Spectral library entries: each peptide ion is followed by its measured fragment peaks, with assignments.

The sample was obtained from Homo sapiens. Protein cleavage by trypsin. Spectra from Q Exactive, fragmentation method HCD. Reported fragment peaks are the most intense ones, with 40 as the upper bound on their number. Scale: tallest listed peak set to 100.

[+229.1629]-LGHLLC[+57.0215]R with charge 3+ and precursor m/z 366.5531
mz=133.043, intensity=5.76, id=immonium C(cam)
mz=158.092, intensity=6.22, id=y1-NH3+
mz=167.093, intensity=3.35, id=int(GH-CO)
mz=175.119, intensity=23.78, id=y1+
mz=195.088, intensity=3.57, id=int(GH)
mz=199.181, intensity=4.18
mz=203.060, intensity=4.21
mz=210.087, intensity=1.54
mz=227.113, intensity=2.81
mz=230.170, intensity=37.43, id=cleaved tag
mz=244.140, intensity=3.20
mz=247.176, intensity=3.22
mz=248.181, intensity=5.17
mz=255.173, intensity=42.65
mz=263.192, intensity=1.54
mz=269.171, intensity=10.26, id=b3++
mz=274.122, intensity=6.65, id=int(LC[+57.0215])
mz=275.117, intensity=3.33
mz=284.071, intensity=1.42
mz=301.096, intensity=2.89
mz=308.172, intensity=1.57, id=int(GHL)
mz=315.260, intensity=17.07, id=a1+
mz=318.123, intensity=22.56, id=y2-NH3+
mz=335.150, intensity=24.24, id=y2+
mz=343.254, intensity=32.45, id=b1+
mz=356.287, intensity=5.64
mz=357.224, intensity=6.17
mz=372.281, intensity=8.56, id=a2+
mz=399.273, intensity=3.51
mz=400.276, intensity=100.00, id=b2+
mz=402.255, intensity=2.56
mz=413.196, intensity=3.05
mz=431.207, intensity=5.03, id=y3-NH3+
mz=448.234, intensity=58.69, id=y3+
mz=493.344, intensity=4.47
mz=509.340, intensity=28.69, id=a3+
mz=537.335, intensity=30.15, id=b3+
mz=544.291, intensity=2.66, id=y4-NH3+
mz=561.318, intensity=35.16, id=y4+
mz=755.399, intensity=2.97, id=y6+
How sure: 99%

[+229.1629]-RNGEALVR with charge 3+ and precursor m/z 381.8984
mz=158.092, intensity=19.73, id=y1-NH3+
mz=170.121, intensity=6.60
mz=175.119, intensity=100.00, id=y1+
mz=193.639, intensity=5.52, id=b1++
mz=198.626, intensity=5.44
mz=230.170, intensity=77.77, id=cleaved tag
mz=236.663, intensity=15.63
mz=247.196, intensity=25.57
mz=248.181, intensity=45.93
mz=274.187, intensity=21.91, id=y2+
mz=288.177, intensity=5.33
mz=301.207, intensity=7.13
mz=322.729, intensity=7.63
mz=329.695, intensity=18.13
mz=332.649, intensity=5.43
mz=333.224, intensity=6.61
mz=343.693, intensity=34.81, id=b4++
mz=347.220, intensity=17.51
mz=365.213, intensity=14.77
mz=367.230, intensity=14.10
mz=369.244, intensity=6.24
mz=376.276, intensity=20.59
mz=379.210, intensity=22.69, id=b5++
mz=387.272, intensity=23.25, id=y3+
mz=421.755, intensity=29.19
mz=431.247, intensity=5.68
mz=435.283, intensity=7.65
mz=435.753, intensity=22.96, id=b6++
mz=457.297, intensity=6.63
mz=458.308, intensity=44.21, id=y4+
mz=492.810, intensity=17.07
mz=493.312, intensity=23.91
mz=493.779, intensity=14.19
mz=495.282, intensity=7.78
mz=540.308, intensity=18.10, id=b3-NH3+
mz=644.373, intensity=6.07, id=y6+
mz=669.350, intensity=17.58, id=b4-NH3+
mz=741.389, intensity=5.22, id=y7-NH3+
mz=757.415, intensity=13.91, id=b5+
mz=826.484, intensity=14.96
How sure: 99%

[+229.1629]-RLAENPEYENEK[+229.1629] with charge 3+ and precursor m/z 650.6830
mz=136.076, intensity=44.43, id=immonium Y
mz=175.119, intensity=16.31
mz=195.077, intensity=50.93
mz=199.108, intensity=14.45, id=int(PE-CO)
mz=227.103, intensity=22.69, id=int(PE)
mz=230.170, intensity=71.78, id=cleaved tag
mz=248.180, intensity=20.37
mz=268.129, intensity=17.69
mz=278.113, intensity=17.49
mz=284.124, intensity=26.20
mz=336.224, intensity=21.64
mz=350.222, intensity=29.88, id=b4++
mz=376.275, intensity=69.73, id=y1+
mz=393.245, intensity=18.30
mz=398.729, intensity=17.75, id=b5-NH3++
mz=407.242, intensity=43.14, id=b5++
mz=425.167, intensity=21.23
mz=455.769, intensity=33.03, id=b6++
mz=482.329, intensity=14.31, id=b2-NH3+
mz=496.203, intensity=25.12
mz=505.319, intensity=32.98, id=y2+
mz=506.292, intensity=70.36
mz=520.290, intensity=87.55, id=b7++
mz=553.367, intensity=16.26, id=b3-NH3+
mz=573.335, intensity=20.12
mz=602.326, intensity=21.25
mz=619.361, intensity=64.60, id=y3+
mz=630.358, intensity=100.00
mz=682.408, intensity=25.32, id=b4-NH3+
mz=699.433, intensity=25.46, id=b4+
mz=743.441, intensity=55.42
mz=748.403, intensity=47.75, id=y4+
mz=796.452, intensity=41.41, id=b5-NH3+
mz=813.477, intensity=48.00, id=b5+
mz=814.479, intensity=66.94
mz=911.463, intensity=50.00, id=y5+
mz=943.521, intensity=14.38
mz=1012.581, intensity=16.99
mz=1039.574, intensity=30.96, id=b7+
mz=1044.566, intensity=16.92
How sure: 99%

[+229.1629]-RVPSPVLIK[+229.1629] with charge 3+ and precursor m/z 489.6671
mz=120.081, intensity=19.10
mz=136.076, intensity=24.16
mz=169.133, intensity=13.64
mz=175.119, intensity=21.85
mz=193.639, intensity=10.41, id=b1++
mz=230.170, intensity=96.39, id=cleaved tag
mz=248.180, intensity=23.68
mz=321.218, intensity=28.71
mz=322.187, intensity=28.44
mz=335.216, intensity=17.24, id=b4++
mz=343.254, intensity=17.20
mz=352.742, intensity=9.39
mz=368.737, intensity=29.42
mz=369.243, intensity=9.18
mz=374.737, intensity=11.23, id=b5-H2O++
mz=376.275, intensity=100.00, id=y1+
mz=383.742, intensity=12.49, id=b5++
mz=419.279, intensity=39.14
mz=433.272, intensity=18.04, id=b6++
mz=468.313, intensity=28.05, id=b2-NH3+
mz=471.313, intensity=14.00
mz=499.308, intensity=19.58
mz=504.334, intensity=12.43
mz=513.323, intensity=14.79
mz=527.303, intensity=19.73
mz=600.355, intensity=25.17
mz=602.443, intensity=48.83, id=y3+
mz=634.386, intensity=13.70
mz=652.397, intensity=29.32, id=b4-NH3+
mz=655.432, intensity=21.12
mz=656.345, intensity=29.27
mz=656.936, intensity=13.87
mz=701.511, intensity=10.83, id=y4+
mz=798.565, intensity=11.16, id=y5+
mz=821.500, intensity=11.72
mz=822.508, intensity=12.96
mz=837.550, intensity=11.25, id=a6+
mz=865.545, intensity=13.90, id=b6+
mz=877.462, intensity=10.13
mz=978.632, intensity=11.09, id=b7+
How sure: 99%